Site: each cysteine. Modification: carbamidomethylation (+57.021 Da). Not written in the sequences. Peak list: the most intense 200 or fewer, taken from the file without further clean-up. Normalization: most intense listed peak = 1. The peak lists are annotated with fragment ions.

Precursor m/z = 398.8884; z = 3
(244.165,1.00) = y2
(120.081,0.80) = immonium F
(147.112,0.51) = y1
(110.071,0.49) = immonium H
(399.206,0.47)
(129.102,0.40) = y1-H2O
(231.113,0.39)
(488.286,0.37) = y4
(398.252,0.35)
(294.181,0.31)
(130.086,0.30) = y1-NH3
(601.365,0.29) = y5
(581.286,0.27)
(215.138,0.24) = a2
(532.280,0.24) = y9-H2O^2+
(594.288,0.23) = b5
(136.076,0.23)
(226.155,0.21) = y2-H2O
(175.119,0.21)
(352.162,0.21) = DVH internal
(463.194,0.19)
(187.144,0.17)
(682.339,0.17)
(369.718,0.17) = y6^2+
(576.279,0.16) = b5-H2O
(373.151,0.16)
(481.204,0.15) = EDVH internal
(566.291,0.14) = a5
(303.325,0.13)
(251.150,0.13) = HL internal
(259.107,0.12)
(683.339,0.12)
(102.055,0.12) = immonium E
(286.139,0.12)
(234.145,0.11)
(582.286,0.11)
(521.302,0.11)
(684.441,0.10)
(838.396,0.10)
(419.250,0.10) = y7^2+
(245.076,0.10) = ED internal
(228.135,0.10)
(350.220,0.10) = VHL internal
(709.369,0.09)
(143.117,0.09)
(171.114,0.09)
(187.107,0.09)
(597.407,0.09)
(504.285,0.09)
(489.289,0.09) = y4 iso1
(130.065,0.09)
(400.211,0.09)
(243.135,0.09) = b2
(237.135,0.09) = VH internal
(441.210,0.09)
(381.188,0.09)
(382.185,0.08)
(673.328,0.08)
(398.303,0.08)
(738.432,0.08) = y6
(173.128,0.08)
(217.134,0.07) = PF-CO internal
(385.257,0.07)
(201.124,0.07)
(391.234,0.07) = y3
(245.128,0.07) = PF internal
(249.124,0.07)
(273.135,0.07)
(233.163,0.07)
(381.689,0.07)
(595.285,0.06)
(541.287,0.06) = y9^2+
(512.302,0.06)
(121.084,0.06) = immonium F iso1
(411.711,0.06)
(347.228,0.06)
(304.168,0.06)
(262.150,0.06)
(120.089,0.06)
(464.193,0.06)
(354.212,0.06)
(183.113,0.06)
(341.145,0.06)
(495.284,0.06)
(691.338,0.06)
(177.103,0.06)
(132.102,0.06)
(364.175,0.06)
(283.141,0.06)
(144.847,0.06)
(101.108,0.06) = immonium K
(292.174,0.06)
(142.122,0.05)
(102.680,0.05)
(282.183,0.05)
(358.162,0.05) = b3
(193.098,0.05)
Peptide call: LEDVHLPFPK, probability 0.99
Formula: C57H87N13O15; Precursor error: -0.9 ppm; Bonds covered: 9 of 9; Residues the ladder does not order: none

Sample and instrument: Proteolytic enzyme: trypsin. Ion dissociation was performed by HCD.